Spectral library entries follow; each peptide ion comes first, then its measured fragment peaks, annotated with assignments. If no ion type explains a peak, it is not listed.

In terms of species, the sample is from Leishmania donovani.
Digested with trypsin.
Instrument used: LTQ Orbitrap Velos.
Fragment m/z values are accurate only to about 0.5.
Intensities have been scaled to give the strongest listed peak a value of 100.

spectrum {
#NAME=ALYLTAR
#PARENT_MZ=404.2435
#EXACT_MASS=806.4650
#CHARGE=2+
1) 136.1 = 4.7 = imm Y
2) 157.1 = 33.7 = a2
3) 175.1 = 12.8 = y1
4) 185.2 = 38.7 = b2
5) 229.1 = 3.9 = y2-NH3
6) 246.2 = 6.3 = y2
7) 303.2 = 12.0 = y5-H2O^2+
8) 347.3 = 22.9 = y3
9) 348.2 = 14.9 = b3
10) 460.3 = 42.4 = y4
11) 544.3 = 3.3 = b5-H2O
12) 545.3 = 14.1 = b5-NH3
13) 623.4 = 100.0 = y5
14) 633.4 = 3.4 = b6
}
Confidence: 0.99

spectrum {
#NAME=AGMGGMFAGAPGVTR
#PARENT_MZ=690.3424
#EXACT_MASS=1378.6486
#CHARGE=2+
1) 276.2 = 20.1 = y2
2) 487.1 = 13.4 = b6-H2O
3) 505.3 = 26.0 = b6
4) 529.3 = 100.0 = y5
5) 600.4 = 20.3 = y6
6) 634.3 = 16.3 = b7-H2O
7) 652.3 = 24.9 = b7
8) 657.4 = 93.8 = y7
9) 705.3 = 27.9 = b8-H2O
10) 723.4 = 23.9 = b8
11) 728.5 = 42.1 = y8
12) 762.4 = 27.5 = b9-H2O
13) 780.4 = 24.3 = b9
14) 833.4 = 33.6 = b10-H2O
15) 851.5 = 42.1 = b10
16) 875.6 = 74.2 = y9
17) 1006.5 = 29.5 = y10
18) 1063.5 = 17.8 = y11
}
Confidence: 0.90

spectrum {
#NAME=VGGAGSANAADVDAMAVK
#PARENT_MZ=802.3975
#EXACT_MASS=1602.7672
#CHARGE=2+
1) 317.4 = 7.2 = y3
2) 401.2 = 7.2 = a6
3) 411.2 = 16.1 = b6-H2O
4) 448.4 = 8.8 = y4
5) 472.3 = 7.0 = a7
6) 482.2 = 9.1 = b7-H2O
7) 519.2 = 16.3 = y5
8) 596.2 = 8.5 = b8-H2O
9) 597.3 = 14.0 = b8-NH3
10) 614.3 = 5.6 = b8
11) 634.4 = 32.9 = y6
12) 685.4 = 10.4 = b9
13) 733.5 = 11.4 = y7
14) 738.3 = 25.0 = b10-H2O
15) 848.5 = 35.9 = y8
16) 871.5 = 17.0 = b11
17) 919.5 = 100.0 = y9
18) 952.4 = 7.0 = b12-H2O
19) 990.5 = 53.9 = y10
20) 991.5 = 10.1 = y10 iso1
21) 1104.5 = 77.6 = y11
22) 1175.7 = 41.4 = y12
23) 1262.6 = 18.6 = y13
24) 1319.7 = 17.2 = y14
25) 1340.6 = 8.2 = b16-H2O
26) 1358.6 = 8.6 = b16
}
Confidence: 0.99

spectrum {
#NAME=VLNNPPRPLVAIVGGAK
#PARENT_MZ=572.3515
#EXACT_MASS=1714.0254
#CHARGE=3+
1) 185.1 = 83.4 = a2
2) 213.1 = 49.9 = b2
3) 275.1 = 11.2 = y3
4) 327.3 = 13.9 = b3
5) 332.2 = 19.3 = y4
6) 396.2 = 19.2 = b7^2+
7) 413.2 = 12.0 = y5-H2O or a4
8) 424.3 = 20.5 = b4-NH3
9) 431.3 = 24.6 = y5
10) 441.3 = 31.2 = b4
11) 521.3 = 24.5 = b5-NH3
12) 538.2 = 12.2 = b5
13) 544.3 = 21.4 = y6
14) 615.4 = 28.0 = y7
15) 638.0 = 54.1 = y13^2+
16) 695.3 = 39.5 = y14^2+
17) 752.1 = 100.0 = y15^2+
18) 774.4 = 14.0 = b7-NH3
19) 791.4 = 6.8 = b7
20) 808.7 = 7.2 = y16^2+
21) 924.6 = 47.5 = y10
22) 984.6 = 14.2 = b9-NH3
}
Confidence: 0.99